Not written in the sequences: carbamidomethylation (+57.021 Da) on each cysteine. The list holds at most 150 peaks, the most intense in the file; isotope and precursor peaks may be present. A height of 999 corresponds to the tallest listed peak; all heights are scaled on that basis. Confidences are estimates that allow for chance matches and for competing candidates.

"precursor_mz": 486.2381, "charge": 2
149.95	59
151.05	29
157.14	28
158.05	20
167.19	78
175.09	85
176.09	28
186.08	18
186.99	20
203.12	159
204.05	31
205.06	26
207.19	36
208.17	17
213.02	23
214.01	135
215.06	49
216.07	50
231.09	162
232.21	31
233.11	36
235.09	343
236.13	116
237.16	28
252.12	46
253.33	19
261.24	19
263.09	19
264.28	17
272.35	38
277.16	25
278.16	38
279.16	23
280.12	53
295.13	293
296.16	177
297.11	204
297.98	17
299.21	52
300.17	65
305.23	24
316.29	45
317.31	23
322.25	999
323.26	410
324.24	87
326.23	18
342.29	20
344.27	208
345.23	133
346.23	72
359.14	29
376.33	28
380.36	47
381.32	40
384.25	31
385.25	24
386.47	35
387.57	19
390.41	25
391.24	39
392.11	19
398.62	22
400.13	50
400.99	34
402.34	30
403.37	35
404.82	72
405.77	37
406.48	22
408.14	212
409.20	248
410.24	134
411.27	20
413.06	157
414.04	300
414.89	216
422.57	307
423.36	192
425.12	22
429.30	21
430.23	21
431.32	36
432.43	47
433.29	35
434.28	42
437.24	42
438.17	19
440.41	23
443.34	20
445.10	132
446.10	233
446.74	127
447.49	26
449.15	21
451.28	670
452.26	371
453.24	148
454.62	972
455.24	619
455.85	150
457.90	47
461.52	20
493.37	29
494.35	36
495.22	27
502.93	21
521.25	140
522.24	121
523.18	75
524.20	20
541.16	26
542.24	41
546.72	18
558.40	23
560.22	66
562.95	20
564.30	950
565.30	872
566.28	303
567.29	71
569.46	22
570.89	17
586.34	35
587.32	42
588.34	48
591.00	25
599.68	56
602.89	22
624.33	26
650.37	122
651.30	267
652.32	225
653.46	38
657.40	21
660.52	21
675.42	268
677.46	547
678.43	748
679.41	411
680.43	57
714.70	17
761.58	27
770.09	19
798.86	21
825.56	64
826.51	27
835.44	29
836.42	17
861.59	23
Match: M[Oxidation]M[Oxidation]LLEFR
P(correct): 99%
Other possibilities: none
Mods: oxidation on M1 and oxidation on M2; Elemental formula: C42H70N10O12S2; Theoretical neutral mass: 970.4616 Da; Error: +0.0 ppm; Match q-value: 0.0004; Observed mass: 970.462 Da; Order not fixed by the main ion series: none
What each peak is: 157.14: y1-H2O; 175.09: y1; 277.16: b2-H2O; 295.13: b2; 305.23: y2-NH3; 322.25: y2; 408.14: b3; 413.06: y6++; 434.28: y3-NH3; 451.28: y3; 521.25: b4; 564.30: y4; 650.37: b5; 677.46: y5

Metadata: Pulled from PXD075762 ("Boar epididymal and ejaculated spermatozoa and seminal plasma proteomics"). Taxonomy: Sus scrofa domesticus. Sample details: strain: Pietrain; material: ejaculated spermatozoa; health: mature fertile; fraction: gel band 3; extract: SDS extraction, SDS-PAGE in-gel tryptic digest. Proteins were cut into peptides with trypsin. Recorded with CID fragmentation (instrument: LTQ Orbitrap Velos). MS2 resolution: low (0.5 m/z tolerance).